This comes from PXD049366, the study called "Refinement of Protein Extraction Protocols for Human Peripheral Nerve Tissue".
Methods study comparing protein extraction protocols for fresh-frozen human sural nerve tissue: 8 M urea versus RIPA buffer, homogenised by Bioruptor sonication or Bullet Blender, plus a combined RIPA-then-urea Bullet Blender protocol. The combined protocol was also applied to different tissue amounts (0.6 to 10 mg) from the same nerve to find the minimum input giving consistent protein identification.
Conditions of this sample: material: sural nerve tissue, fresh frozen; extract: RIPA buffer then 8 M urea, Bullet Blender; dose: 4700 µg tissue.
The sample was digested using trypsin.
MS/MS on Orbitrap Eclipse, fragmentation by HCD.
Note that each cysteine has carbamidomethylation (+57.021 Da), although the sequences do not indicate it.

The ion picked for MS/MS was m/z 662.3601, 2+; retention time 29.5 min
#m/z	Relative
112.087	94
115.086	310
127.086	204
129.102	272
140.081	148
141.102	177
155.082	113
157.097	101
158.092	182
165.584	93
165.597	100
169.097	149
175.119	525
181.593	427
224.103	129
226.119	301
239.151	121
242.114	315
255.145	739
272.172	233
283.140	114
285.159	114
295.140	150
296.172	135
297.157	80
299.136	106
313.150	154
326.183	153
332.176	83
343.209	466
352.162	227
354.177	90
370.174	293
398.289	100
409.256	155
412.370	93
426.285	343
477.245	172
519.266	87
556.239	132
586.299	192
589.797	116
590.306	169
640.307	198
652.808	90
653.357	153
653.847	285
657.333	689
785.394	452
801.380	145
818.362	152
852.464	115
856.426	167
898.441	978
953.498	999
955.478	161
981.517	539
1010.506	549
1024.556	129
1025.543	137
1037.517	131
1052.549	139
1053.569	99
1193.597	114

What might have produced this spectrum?
LGVRPSQGGEAPR - 0.99

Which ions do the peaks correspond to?
  175.119 y1
  272.172 y2
  343.209 y3
  586.299 y6
  801.380 y8
  898.441 y9
  426.285 b4
  852.464 b9
  981.517 b10
  1052.549 b11
  158.092 y1-NH3
  255.145 y2-NH3
  326.183 y3-NH3
  1037.517 y10-NH3
  519.266 y10-NH3 2+
  1193.597 y12-NH3
  409.256 b4-NH3
  398.289 a4
  1024.556 a11
  653.357 precursor-H2O 2+
  653.847 precursor-NH3 2+
  295.140 internal PSQ-H2O
  313.150 internal PSQ
  370.174 internal PSQG
  556.239 internal PSQGGE
  112.087 imm(R-NH3)

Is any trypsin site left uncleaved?
None were missed.

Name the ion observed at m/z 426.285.
m/z: 426.285 | Ion: b4 | Description: the first 4 residues (LGVR), charge 1+

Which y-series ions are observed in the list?
y1, y2, y3, y6, y8 and y9.